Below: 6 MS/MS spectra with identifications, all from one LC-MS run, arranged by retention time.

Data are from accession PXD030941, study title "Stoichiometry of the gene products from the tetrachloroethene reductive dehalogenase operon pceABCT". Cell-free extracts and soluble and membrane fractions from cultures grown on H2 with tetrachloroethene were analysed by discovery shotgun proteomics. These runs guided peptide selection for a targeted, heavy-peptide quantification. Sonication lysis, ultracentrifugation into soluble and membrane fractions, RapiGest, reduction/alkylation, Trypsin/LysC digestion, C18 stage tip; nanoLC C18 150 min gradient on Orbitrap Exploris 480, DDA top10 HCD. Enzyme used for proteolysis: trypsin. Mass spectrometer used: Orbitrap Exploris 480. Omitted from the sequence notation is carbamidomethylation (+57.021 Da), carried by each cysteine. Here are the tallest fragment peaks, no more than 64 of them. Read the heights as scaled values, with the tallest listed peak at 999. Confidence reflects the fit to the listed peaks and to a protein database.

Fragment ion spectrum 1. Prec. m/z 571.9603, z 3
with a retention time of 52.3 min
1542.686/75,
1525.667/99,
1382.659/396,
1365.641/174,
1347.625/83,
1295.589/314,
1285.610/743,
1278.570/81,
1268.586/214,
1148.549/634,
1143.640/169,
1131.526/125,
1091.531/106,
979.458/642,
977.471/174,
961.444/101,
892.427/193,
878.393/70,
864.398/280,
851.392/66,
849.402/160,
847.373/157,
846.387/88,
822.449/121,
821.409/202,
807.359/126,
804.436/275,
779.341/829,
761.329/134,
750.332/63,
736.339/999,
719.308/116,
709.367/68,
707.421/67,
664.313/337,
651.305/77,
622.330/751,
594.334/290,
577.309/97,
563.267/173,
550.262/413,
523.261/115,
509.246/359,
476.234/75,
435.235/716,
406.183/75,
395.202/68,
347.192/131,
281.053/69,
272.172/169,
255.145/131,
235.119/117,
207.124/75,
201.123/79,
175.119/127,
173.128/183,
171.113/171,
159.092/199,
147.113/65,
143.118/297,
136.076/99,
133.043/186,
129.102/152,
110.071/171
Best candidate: VSHANILSIDTSEAEK [secure]
PTMs: none
Formula: C72H120N20O28
Measured neutral mass: 1712.859 Da
Ion assignments:
1542.686/75 <n/a>,
1525.667/99 <n/a>,
1382.659/396 <n/a>,
1365.641/174 <n/a>,
1347.625/83 <n/a>,
1295.589/314 <n/a>,
1285.610/743 <n/a>,
1278.570/81 <n/a>,
1268.586/214 <n/a>,
1148.549/634 <n/a>,
1143.640/169 <n/a>,
1131.526/125 <n/a>,
1091.531/106 <n/a>,
979.458/642 <y9>,
977.471/174 <n/a>,
961.444/101 <y9-H2O>,
892.427/193 <y8>,
878.393/70 <n/a>,
864.398/280 <n/a>,
851.392/66 <n/a>,
849.402/160 <n/a>,
847.373/157 <n/a>,
846.387/88 <n/a>,
822.449/121 <b8>,
821.409/202 <n/a>,
807.359/126 <n/a>,
804.436/275 <b8-H2O>,
779.341/829 <y7>,
761.329/134 <y7-H2O>,
750.332/63 <n/a>,
736.339/999 <n/a>,
719.308/116 <n/a>,
709.367/68 <n/a>,
707.421/67 <n/a>,
664.313/337 <y6>,
651.305/77 <n/a>,
622.330/751 <b6>,
594.334/290 <a6>,
577.309/97 <n/a>,
563.267/173 <y5>,
550.262/413 <n/a>,
523.261/115 <n/a>,
509.246/359 <b5>,
476.234/75 <y4>,
435.235/716 <n/a>,
406.183/75 <n/a>,
395.202/68 <b4>,
347.192/131 <y3>,
281.053/69 <n/a>,
272.172/169 <n/a>,
255.145/131 <n/a>,
235.119/117 <n/a>,
207.124/75 <n/a>,
201.123/79 <n/a>,
175.119/127 <n/a>,
173.128/183 <n/a>,
171.113/171 <n/a>,
159.092/199 <n/a>,
147.113/65 <y1>,
143.118/297 <n/a>,
136.076/99 <n/a>,
133.043/186 <n/a>,
129.102/152 <y1-H2O>,
110.071/171 <Imm-H>
Further peaks fit a co-eluting peptide: VACPHGNIQWDYPR (3+), giving b2 171.113, y1 175.119, y2 272.172, y3 435.235, y4 550.262, y5 736.339, b8 849.402, y6 864.398, y8 1091.531, y9 1148.549, b11 1278.570, y10 1285.610, y11 1382.659, y12 1542.686

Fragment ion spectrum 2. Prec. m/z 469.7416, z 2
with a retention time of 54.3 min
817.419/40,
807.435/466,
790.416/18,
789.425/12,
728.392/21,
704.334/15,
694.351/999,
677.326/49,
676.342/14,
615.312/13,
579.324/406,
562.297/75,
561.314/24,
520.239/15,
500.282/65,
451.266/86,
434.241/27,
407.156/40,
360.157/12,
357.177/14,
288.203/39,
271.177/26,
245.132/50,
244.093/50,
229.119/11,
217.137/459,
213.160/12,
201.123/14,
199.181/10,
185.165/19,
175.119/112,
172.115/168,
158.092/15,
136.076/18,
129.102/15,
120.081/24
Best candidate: MLDQYLR [secure]
PTMs: none
Formula: C41H67N11O12S
Measured neutral mass: 937.469 Da
Ion assignments:
817.419/40 <n/a>,
807.435/466 <y6>,
790.416/18 <y6-NH3>,
789.425/12 <y6-H2O>,
728.392/21 <n/a>,
704.334/15 <n/a>,
694.351/999 <y5>,
677.326/49 <y5-NH3>,
676.342/14 <y5-H2O>,
615.312/13 <n/a>,
579.324/406 <y4>,
562.297/75 <y4-NH3>,
561.314/24 <y4-H2O>,
520.239/15 <int LDQY>,
500.282/65 <n/a>,
451.266/86 <y3>,
434.241/27 <y3-NH3>,
407.156/40 <int DQY>,
360.157/12 <b3>,
357.177/14 <int LDQ>,
288.203/39 <y2>,
271.177/26 <y2-NH3>,
245.132/50 <b2>,
244.093/50 <int DQ>,
229.119/11 <int LD>,
217.137/459 <a2>,
213.160/12 <n/a>,
201.123/14 <int LD-CO>,
199.181/10 <n/a>,
185.165/19 <n/a>,
175.119/112 <y1>,
172.115/168 <n/a>,
158.092/15 <y1-NH3>,
136.076/18 <Imm-Y>,
129.102/15 <n/a>,
120.081/24 <n/a>

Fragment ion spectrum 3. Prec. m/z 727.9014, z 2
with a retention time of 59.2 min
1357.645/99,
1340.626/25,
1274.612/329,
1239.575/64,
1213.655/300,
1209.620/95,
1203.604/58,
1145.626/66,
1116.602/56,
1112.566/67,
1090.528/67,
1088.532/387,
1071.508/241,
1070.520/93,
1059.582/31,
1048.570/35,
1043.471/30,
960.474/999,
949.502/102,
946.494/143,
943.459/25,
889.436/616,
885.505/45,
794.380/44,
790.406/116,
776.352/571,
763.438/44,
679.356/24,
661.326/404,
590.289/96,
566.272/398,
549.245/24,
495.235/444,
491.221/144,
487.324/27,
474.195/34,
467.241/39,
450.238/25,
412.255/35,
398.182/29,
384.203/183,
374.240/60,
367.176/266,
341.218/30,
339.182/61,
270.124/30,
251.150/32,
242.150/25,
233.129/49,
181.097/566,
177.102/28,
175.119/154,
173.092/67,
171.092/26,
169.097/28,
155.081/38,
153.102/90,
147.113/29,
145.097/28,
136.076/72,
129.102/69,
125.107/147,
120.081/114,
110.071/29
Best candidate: GALPGLGVSSGVVEGR [probable]
PTMs: none
Formula: C62H107N19O21
Measured neutral mass: 1453.788 Da
Ion assignments:
1357.645/99 <n/a>,
1340.626/25 <n/a>,
1274.612/329 <n/a>,
1239.575/64 <n/a>,
1213.655/300 <y13>,
1209.620/95 <n/a>,
1203.604/58 <n/a>,
1145.626/66 <n/a>,
1116.602/56 <y12>,
1112.566/67 <n/a>,
1090.528/67 <n/a>,
1088.532/387 <n/a>,
1071.508/241 <n/a>,
1070.520/93 <n/a>,
1059.582/31 <y11>,
1048.570/35 <n/a>,
1043.471/30 <n/a>,
960.474/999 <n/a>,
949.502/102 <n/a>,
946.494/143 <y10>,
943.459/25 <n/a>,
889.436/616 <n/a>,
885.505/45 <n/a>,
794.380/44 <n/a>,
790.406/116 <y8>,
776.352/571 <n/a>,
763.438/44 <n/a>,
679.356/24 <n/a>,
661.326/404 <n/a>,
590.289/96 <n/a>,
566.272/398 <n/a>,
549.245/24 <n/a>,
495.235/444 <n/a>,
491.221/144 <n/a>,
487.324/27 <n/a>,
474.195/34 <n/a>,
467.241/39 <n/a>,
450.238/25 <n/a>,
412.255/35 <n/a>,
398.182/29 <n/a>,
384.203/183 <n/a>,
374.240/60 <n/a>,
367.176/266 <n/a>,
341.218/30 <n/a>,
339.182/61 <n/a>,
270.124/30 <n/a>,
251.150/32 <n/a>,
242.150/25 <b3>,
233.129/49 <n/a>,
181.097/566 <n/a>,
177.102/28 <n/a>,
175.119/154 <y1>,
173.092/67 <n/a>,
171.092/26 <n/a>,
169.097/28 <n/a>,
155.081/38 <n/a>,
153.102/90 <n/a>,
147.113/29 <n/a>,
145.097/28 <n/a>,
136.076/72 <n/a>,
129.102/69 <n/a>,
125.107/147 <n/a>,
120.081/114 <n/a>,
110.071/29 <n/a>

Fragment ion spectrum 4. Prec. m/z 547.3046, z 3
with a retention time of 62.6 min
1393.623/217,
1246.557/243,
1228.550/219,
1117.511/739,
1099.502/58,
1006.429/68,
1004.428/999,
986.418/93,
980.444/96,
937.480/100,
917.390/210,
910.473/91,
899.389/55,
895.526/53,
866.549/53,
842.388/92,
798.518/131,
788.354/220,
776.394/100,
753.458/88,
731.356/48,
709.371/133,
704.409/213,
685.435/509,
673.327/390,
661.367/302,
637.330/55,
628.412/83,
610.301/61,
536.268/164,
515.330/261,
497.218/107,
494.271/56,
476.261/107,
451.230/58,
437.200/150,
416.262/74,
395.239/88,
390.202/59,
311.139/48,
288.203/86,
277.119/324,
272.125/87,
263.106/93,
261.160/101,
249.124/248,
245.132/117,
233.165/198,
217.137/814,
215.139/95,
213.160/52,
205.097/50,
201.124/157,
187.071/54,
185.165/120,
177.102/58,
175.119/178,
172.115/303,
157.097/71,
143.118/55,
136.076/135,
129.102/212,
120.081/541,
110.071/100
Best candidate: LVGEEGEQLGIVQLR [secure]
PTMs: none
Formula: C71H122N20O24
Measured neutral mass: 1638.892 Da
Ion assignments:
1393.623/217 <n/a>,
1246.557/243 <n/a>,
1228.550/219 <n/a>,
1117.511/739 <n/a>,
1099.502/58 <n/a>,
1006.429/68 <n/a>,
1004.428/999 <n/a>,
986.418/93 <n/a>,
980.444/96 <n/a>,
937.480/100 <n/a>,
917.390/210 <n/a>,
910.473/91 <n/a>,
899.389/55 <n/a>,
895.526/53 <n/a>,
866.549/53 <n/a>,
842.388/92 <b8>,
798.518/131 <y7>,
788.354/220 <n/a>,
776.394/100 <n/a>,
753.458/88 <n/a>,
731.356/48 <n/a>,
709.371/133 <n/a>,
704.409/213 <n/a>,
685.435/509 <y6>,
673.327/390 <n/a>,
661.367/302 <n/a>,
637.330/55 <n/a>,
628.412/83 <y5>,
610.301/61 <n/a>,
536.268/164 <n/a>,
515.330/261 <y4>,
497.218/107 <n/a>,
494.271/56 <n/a>,
476.261/107 <n/a>,
451.230/58 <n/a>,
437.200/150 <n/a>,
416.262/74 <y3>,
395.239/88 <n/a>,
390.202/59 <n/a>,
311.139/48 <n/a>,
288.203/86 <y2>,
277.119/324 <n/a>,
272.125/87 <n/a>,
263.106/93 <n/a>,
261.160/101 <n/a>,
249.124/248 <n/a>,
245.132/117 <n/a>,
233.165/198 <n/a>,
217.137/814 <n/a>,
215.139/95 <n/a>,
213.160/52 <b2>,
205.097/50 <n/a>,
201.124/157 <n/a>,
187.071/54 <n/a>,
185.165/120 <a2>,
177.102/58 <n/a>,
175.119/178 <y1>,
172.115/303 <n/a>,
157.097/71 <n/a>,
143.118/55 <n/a>,
136.076/135 <n/a>,
129.102/212 <n/a>,
120.081/541 <n/a>,
110.071/100 <n/a>
Further peaks fit a co-eluting peptide: MIFELSEDHVMMR (3+), giving b2 245.132, y3 437.200, y4 536.268, y5 673.327, y6 788.354, y7 917.390, y8 1004.428, y9 1117.511, y10 1246.557, y11 1393.623

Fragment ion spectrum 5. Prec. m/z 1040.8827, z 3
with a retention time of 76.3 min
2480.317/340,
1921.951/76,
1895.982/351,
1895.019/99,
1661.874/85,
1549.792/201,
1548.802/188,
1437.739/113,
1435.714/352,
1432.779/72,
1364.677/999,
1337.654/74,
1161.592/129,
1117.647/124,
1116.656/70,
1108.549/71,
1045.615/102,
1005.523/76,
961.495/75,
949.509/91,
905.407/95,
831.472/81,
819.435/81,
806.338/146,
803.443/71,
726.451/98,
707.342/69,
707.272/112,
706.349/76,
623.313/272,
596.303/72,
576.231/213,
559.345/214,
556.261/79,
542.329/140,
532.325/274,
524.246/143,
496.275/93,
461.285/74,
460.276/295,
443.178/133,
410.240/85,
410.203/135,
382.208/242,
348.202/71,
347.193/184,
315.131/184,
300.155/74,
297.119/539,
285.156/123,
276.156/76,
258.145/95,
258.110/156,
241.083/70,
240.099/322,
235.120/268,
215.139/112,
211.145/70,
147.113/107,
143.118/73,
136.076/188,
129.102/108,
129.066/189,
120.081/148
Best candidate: EQGLNVTLVEAAPHILAPFDTDMVVLAEK [secure]
PTMs: none
Formula: C140H226N34O44S
Measured neutral mass: 3119.626 Da
Ion assignments:
2480.317/340 <y23>,
1921.951/76 <n/a>,
1895.982/351 <y17>,
1895.019/99 <n/a>,
1661.874/85 <y15>,
1549.792/201 <n/a>,
1548.802/188 <y14>,
1437.739/113 <n/a>,
1435.714/352 <y13>,
1432.779/72 <n/a>,
1364.677/999 <y12>,
1337.654/74 <n/a>,
1161.592/129 <n/a>,
1117.647/124 <n/a>,
1116.656/70 <n/a>,
1108.549/71 <n/a>,
1045.615/102 <n/a>,
1005.523/76 <y9>,
961.495/75 <n/a>,
949.509/91 <n/a>,
905.407/95 <n/a>,
831.472/81 <n/a>,
819.435/81 <n/a>,
806.338/146 <n/a>,
803.443/71 <n/a>,
726.451/98 <n/a>,
707.342/69 <n/a>,
707.272/112 <int PFDTDM>,
706.349/76 <n/a>,
623.313/272 <b6-H2O>,
596.303/72 <n/a>,
576.231/213 <int PFDTD>,
559.345/214 <y5>,
556.261/79 <n/a>,
542.329/140 <n/a>,
532.325/274 <int PHILA>,
524.246/143 <b5-H2O>,
496.275/93 <n/a>,
461.285/74 <int PHIL>,
460.276/295 <y4>,
443.178/133 <n/a>,
410.240/85 <n/a>,
410.203/135 <b4-H2O>,
382.208/242 <n/a>,
348.202/71 <int PHI>,
347.193/184 <y3>,
315.131/184 <b3>,
300.155/74 <int VEA>,
297.119/539 <b3-H2O>,
285.156/123 <int GLN>,
276.156/76 <y2>,
258.145/95 <y2-H2O>,
258.110/156 <b2>,
241.083/70 <b2-NH3>,
240.099/322 <b2-H2O>,
235.120/268 <int PH>,
215.139/112 <int TL>,
211.145/70 <n/a>,
147.113/107 <y1>,
143.118/73 <n/a>,
136.076/188 <n/a>,
129.102/108 <y1-H2O>,
129.066/189 <n/a>,
120.081/148 <Imm-F>

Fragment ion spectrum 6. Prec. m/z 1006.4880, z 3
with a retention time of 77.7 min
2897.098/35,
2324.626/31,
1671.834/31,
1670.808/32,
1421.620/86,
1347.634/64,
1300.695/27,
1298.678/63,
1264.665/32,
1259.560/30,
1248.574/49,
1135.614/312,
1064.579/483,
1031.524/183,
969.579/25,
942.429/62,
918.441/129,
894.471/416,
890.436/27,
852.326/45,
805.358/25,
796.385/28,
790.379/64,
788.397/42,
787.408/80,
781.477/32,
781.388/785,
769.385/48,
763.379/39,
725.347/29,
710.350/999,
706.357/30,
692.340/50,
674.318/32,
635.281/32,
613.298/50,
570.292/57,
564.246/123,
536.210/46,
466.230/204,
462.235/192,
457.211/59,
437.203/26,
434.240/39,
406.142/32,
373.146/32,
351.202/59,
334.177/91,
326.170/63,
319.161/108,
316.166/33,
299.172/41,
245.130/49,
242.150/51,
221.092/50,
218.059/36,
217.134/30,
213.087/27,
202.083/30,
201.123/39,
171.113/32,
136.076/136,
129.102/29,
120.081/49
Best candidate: YGIQPDIMIGCVGGGSNYAGLIAPFFGDK [secure]
PTMs: only the fixed ones
Formula: C137H205N33O40S2
Measured neutral mass: 3016.442 Da
Ion assignments:
2897.098/35 <n/a>,
2324.626/31 <n/a>,
1671.834/31 <n/a>,
1670.808/32 <y17>,
1421.620/86 <n/a>,
1347.634/64 <b12>,
1300.695/27 <n/a>,
1298.678/63 <y12>,
1264.665/32 <n/a>,
1259.560/30 <n/a>,
1248.574/49 <b11>,
1135.614/312 <y11>,
1064.579/483 <y10>,
1031.524/183 <b9>,
969.579/25 <n/a>,
942.429/62 <n/a>,
918.441/129 <b8>,
894.471/416 <y8>,
890.436/27 <n/a>,
852.326/45 <n/a>,
805.358/25 <n/a>,
796.385/28 <n/a>,
790.379/64 <n/a>,
788.397/42 <n/a>,
787.408/80 <n/a>,
781.477/32 <n/a>,
781.388/785 <y7>,
769.385/48 <b7-H2O>,
763.379/39 <y7-H2O>,
725.347/29 <n/a>,
710.350/999 <y6>,
706.357/30 <n/a>,
692.340/50 <y6-H2O>,
674.318/32 <b6>,
635.281/32 <n/a>,
613.298/50 <y5>,
570.292/57 <int PDIMI>,
564.246/123 <int PFFGD>,
536.210/46 <n/a>,
466.230/204 <y4>,
462.235/192 <b4>,
457.211/59 <int PDIM>,
437.203/26 <n/a>,
434.240/39 <a4>,
406.142/32 <n/a>,
373.146/32 <n/a>,
351.202/59 <n/a>,
334.177/91 <b3>,
326.170/63 <int PDI>,
319.161/108 <y3>,
316.166/33 <b3-H2O>,
299.172/41 <int GIQ>,
245.130/49 <int IM>,
242.150/51 <int IQ>,
221.092/50 <b2>,
218.059/36 <int GC>,
217.134/30 <n/a>,
213.087/27 <int PD>,
202.083/30 <int SN>,
201.123/39 <n/a>,
171.113/32 <int GI>,
136.076/136 <Imm-Y>,
129.102/29 <y1-H2O>,
120.081/49 <Imm-F>